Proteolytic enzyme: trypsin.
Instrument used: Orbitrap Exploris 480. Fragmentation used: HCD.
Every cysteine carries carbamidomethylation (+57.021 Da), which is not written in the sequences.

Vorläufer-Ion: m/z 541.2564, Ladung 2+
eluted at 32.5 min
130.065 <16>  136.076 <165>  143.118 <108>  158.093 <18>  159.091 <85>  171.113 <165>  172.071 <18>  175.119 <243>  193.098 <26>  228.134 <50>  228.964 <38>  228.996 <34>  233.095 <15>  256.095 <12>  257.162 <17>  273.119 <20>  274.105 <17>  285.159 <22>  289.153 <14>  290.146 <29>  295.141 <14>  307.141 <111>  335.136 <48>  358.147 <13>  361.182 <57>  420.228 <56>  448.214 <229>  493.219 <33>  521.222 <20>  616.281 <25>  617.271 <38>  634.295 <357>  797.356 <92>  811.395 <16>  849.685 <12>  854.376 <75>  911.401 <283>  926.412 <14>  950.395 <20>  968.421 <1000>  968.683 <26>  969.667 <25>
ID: IGGGYWSADR [99%]
Chemical formula: C48H68N14O15
Theoretical neutral mass: 1080.4989 Da
Error: -0.6 ppm
Intensity explained: 86%
Bond coverage: 9 of 9
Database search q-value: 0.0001
Precursor neutral mass: 1080.498 Da
Annotated peaks: y1+ 175.119 | y2+ 290.146 | y3+ 361.182 | y6+ 797.356 | y7+ 854.376 | y8+ 911.401 | y9+ 968.421 | b2+ 171.113 | b3+ 228.134 | b4+ 285.159 | b5+ 448.214 | b6+ 634.295 | y1-NH3+ 158.093 | y2-NH3+ 273.119 | y5-NH3+ 617.271 | b6-H2O+ 616.281 | a2+ 143.118 | a4+ 257.162 | internal-GGG 172.071 | internal-SAD 274.105 | internal-GGGY 335.136 | Y immonium 136.076 | W immonium 159.091